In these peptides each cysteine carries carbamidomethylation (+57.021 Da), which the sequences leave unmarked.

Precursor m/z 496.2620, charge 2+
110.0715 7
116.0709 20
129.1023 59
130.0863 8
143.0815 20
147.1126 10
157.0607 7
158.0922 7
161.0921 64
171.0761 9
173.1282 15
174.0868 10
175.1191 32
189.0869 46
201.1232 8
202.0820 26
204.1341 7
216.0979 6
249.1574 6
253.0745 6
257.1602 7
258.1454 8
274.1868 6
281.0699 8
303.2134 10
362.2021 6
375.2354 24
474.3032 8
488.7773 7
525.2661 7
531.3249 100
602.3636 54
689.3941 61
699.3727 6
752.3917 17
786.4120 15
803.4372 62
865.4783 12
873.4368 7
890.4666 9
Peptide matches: {"TSNSAGVTVR": 0.99}
Monoisotopic mass: 990.5094 Da | Mass error: +0.0 ppm | Intensity explained: 72% | Neutral mass: 990.509 Da | Residues whose order the peaks leave open: none
Interpreted peaks:
  158.0922 y1-17
  161.0921 a2
  171.0761 b2-18
  173.1282 internal VT-28
  174.0868 internal SN-28
  175.1191 y1
  189.0869 b2
  201.1232 internal VT
  202.0820 internal SN
  216.0979 internal SAG
  257.1602 y2-17
  258.1454 internal GVT
  274.1868 y2
  375.2354 y3
  474.3032 y4
  531.3249 y5
  602.3636 y6
  689.3941 y7
  786.4120 y8-17
  803.4372 y8
  873.4368 y9-17
  890.4666 y9

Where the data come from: The sample was prepared from Salmo salar. Experimental condition: material: blood serum. Enzyme: trypsin. Which instrument and fragmentation? Q Exactive and HCD.